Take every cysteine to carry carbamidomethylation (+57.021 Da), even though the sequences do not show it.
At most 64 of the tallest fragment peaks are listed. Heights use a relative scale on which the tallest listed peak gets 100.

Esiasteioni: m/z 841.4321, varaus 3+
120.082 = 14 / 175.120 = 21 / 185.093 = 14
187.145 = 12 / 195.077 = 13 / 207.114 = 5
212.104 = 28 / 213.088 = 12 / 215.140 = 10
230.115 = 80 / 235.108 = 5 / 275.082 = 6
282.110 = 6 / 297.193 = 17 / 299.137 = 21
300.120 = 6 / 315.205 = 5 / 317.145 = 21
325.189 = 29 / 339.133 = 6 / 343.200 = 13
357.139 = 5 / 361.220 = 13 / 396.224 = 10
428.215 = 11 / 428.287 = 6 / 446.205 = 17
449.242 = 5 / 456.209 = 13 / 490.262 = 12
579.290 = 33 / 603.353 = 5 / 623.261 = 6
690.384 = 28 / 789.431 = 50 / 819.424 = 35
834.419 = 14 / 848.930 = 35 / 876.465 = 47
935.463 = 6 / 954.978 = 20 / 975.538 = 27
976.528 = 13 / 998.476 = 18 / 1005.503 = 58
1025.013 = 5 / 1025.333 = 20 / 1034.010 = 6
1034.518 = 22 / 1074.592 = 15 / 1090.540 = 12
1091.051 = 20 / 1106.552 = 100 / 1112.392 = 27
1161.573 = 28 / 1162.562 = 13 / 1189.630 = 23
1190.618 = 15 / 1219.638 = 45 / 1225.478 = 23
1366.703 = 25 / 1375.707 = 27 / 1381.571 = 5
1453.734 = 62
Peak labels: {"y(1)+": 175.120, "y(5)+": 579.290, "y(7)+": 789.431, "y(8)+": 876.465, "y(9)+": 975.538, "y(10)+": 1074.592, "y(11)+": 1189.630, "y(12)+": 1375.707, "y(15)++": 848.930, "y(17)++": 954.978, "y(18)++": 998.476, "y(19)++": 1034.010, "y(20)++": 1090.540, "b(3)+": 230.115, "b(4)+": 343.200, "y(19)-H2O++": 1025.013, "b(3)-H2O+": 212.104, "b(4)-H2O+": 325.189, "a(4)+": 315.205, "int(SPD-H2O)": 282.110, "int(SPD)": 300.120, "int(PSHWD)": 623.261, "y(20)++ 13C": 1091.051}
Assignment: GATILASPDPSHWDVVSPLPSYGR (confidence 0.99)
Elemental formula: C114H172N30O35
Error: +5.7 ppm
Share of listed intensity explained: 40%
Bond coverage: 14 of 23
Observed mass: 2521.274 Da
Residues whose order the peaks leave open: G1-T3, P8-D9, P10-H12, P18-L19, P20-G23

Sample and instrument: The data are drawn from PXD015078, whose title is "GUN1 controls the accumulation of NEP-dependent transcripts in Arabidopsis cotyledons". Sample: Arabidopsis thaliana. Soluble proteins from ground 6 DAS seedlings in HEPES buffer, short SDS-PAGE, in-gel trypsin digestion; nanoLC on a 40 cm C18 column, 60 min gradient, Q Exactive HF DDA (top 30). Experimental condition: strain: Col-0; genotype: wild type; material: seedlings (cotyledons); treatment: lincomycin; time: 6 days after sowing; extract: soluble protein fraction. Peptides were produced with trypsin as the protease.